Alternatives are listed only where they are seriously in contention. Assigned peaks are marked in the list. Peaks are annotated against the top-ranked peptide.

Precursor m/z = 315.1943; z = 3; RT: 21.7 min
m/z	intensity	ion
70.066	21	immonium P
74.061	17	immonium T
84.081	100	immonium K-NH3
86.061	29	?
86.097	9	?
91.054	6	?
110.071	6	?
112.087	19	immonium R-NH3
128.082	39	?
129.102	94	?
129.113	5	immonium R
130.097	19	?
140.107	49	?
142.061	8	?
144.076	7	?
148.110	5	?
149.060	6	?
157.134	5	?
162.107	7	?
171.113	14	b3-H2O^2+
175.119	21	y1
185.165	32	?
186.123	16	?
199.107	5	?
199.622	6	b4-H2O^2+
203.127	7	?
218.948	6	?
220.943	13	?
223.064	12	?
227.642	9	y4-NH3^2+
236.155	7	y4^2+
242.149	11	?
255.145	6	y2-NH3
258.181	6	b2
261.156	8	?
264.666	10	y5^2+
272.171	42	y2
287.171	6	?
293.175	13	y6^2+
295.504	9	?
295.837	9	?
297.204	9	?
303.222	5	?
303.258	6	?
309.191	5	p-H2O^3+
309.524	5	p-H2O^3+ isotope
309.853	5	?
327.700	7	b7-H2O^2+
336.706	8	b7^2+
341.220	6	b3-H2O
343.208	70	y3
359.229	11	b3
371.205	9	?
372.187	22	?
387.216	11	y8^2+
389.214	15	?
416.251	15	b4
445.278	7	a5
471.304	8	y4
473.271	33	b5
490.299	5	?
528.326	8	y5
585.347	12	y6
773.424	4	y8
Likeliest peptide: K[Trimethyl]STGGKAPR
Confidence: 85%
Modified residues: trimethylation on K1
Molecular formula: C40H74N14O12
Error: +0.0 ppm
Matched intensity: 51%

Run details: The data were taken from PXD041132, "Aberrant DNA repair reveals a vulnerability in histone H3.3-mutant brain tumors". In terms of species, the sample is from Homo sapiens. Sample details: run type: blank. For digestion, trypsin was used. Fragmentation by HCD; spectra measured on Q Exactive HF.